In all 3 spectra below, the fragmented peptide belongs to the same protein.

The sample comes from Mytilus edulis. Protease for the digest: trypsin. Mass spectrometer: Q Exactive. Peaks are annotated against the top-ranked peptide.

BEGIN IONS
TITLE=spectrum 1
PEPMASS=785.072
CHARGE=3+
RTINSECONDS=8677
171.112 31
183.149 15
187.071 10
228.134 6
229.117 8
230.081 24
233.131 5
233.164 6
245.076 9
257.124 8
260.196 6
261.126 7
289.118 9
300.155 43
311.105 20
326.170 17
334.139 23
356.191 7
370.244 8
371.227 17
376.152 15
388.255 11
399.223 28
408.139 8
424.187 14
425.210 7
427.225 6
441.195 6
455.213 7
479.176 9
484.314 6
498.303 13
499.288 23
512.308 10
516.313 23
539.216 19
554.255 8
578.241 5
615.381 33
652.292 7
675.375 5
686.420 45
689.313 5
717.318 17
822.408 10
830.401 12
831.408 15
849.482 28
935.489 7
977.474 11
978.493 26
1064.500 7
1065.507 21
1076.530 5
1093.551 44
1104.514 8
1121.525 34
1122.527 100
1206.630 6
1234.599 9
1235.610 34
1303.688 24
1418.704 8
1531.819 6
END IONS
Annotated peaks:
260.196 y2
388.255 y3
516.313 y4
615.381 y5
686.420 y6
849.482 y7
1093.551 y9
1206.630 y10
1303.688 y11
1418.704 y12
171.112 b2
300.155 b3
399.223 b4
512.308 b5
675.375 b6
822.408 b7
935.489 b8
370.244 y3-H2O
371.227 y3-NH3
498.303 y4-H2O
499.288 y4-NH3
1076.530 y9-NH3
831.408 y14-NH3 2+
484.314 a5
228.134 int. VQ
229.117 int. EV
233.131 int. M(ox)I-CO
245.076 int. DE
257.124 int. QQ
261.126 int. M(ox)I
311.105 int. YM(ox)
326.170 int. IDP
356.191 int. VQQ
376.152 int. M(ox)ID
408.139 int. DEY
424.187 int. IYM(ox)
441.195 int. DPID
455.213 int. PIDE
479.176 int. DEYA
539.216 int. YM(ox)ID
689.313 int. PIDEYA
Plausible peptides:
- GLEVIYM(ox)IDPIDEYAVQQLK (0.99)
Probable co-eluting peptide: DAFLGSFLYEYSR (2+), giving b2 187.071, b3 334.139, y3 425.210, y4 554.255, y5 717.318, y6 830.401, y7 977.474, y8 1064.500, y9 1121.525

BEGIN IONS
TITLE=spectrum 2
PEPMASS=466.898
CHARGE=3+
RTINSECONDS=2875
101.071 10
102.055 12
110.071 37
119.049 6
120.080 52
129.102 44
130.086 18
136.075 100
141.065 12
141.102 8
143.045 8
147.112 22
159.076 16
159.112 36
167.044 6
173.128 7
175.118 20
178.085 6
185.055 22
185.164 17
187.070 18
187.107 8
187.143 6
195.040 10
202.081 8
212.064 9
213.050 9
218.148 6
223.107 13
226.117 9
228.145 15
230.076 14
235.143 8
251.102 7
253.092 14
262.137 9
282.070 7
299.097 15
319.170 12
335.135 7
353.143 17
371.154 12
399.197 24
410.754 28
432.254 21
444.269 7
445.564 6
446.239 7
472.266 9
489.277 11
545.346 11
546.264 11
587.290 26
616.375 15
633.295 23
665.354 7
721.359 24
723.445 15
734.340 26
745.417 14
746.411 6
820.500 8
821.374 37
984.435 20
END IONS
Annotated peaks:
147.112 y1
665.354 y5
228.145 b2
472.266 b4
587.290 b5
129.102 y1-H2O
130.086 y1-NH3
444.269 a4
445.564 p-CH4SO 3+
102.055 Imm-E
120.080 Imm-F
Plausible peptides:
- RAPFDM(ox)FENKK (0.99)
Probable co-eluting peptide: DNSVYSTSFHDK (3+), giving b2 230.076, y2 262.137, y3 399.197, y4 546.264, y5 633.295, y6 734.340, y7 821.374, y8 984.435

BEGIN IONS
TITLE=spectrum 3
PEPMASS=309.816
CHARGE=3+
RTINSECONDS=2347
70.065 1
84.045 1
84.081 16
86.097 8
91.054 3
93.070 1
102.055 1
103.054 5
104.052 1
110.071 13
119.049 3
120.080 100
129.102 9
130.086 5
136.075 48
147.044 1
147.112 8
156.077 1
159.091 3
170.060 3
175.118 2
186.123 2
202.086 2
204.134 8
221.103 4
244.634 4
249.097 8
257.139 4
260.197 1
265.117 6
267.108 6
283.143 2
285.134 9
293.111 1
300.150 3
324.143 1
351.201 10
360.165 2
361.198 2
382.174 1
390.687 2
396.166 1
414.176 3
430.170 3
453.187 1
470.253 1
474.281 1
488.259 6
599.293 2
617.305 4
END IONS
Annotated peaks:
147.112 y1
204.134 y2
351.201 y3
488.259 y4
244.634 y4 2+
617.305 y5
390.687 y6 2+
129.102 y1-H2O
130.086 y1-NH3
186.123 y2-H2O
470.253 y4-H2O
599.293 y5-H2O
300.150 y5-H2O 2+
382.174 y6-NH3 2+
283.143 a2
249.097 int. EH-H2O
257.139 int. HF-CO
265.117 int. YE-CO
267.108 int. EH
285.134 int. HF
293.111 int. YE
396.166 int. EHF-H2O
414.176 int. EHF
430.170 int. YEH
84.045 Imm-E-H2O
84.081 Imm-K-NH3
102.055 Imm-E
110.071 Imm-H
120.080 Imm-F
136.075 Imm-Y
Plausible peptides:
- FYEHFGK (0.99)

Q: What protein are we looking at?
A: HSP90A (MEDL_57432, A0A8S3UNI6).

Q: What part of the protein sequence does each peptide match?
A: RAPFDMFENKK (595-605), FYEHFGK (686-692), GLEVIYMIDPIDEYAVQQLK (764-783).

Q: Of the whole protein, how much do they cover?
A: That is 38 of 979 residues, so 4%.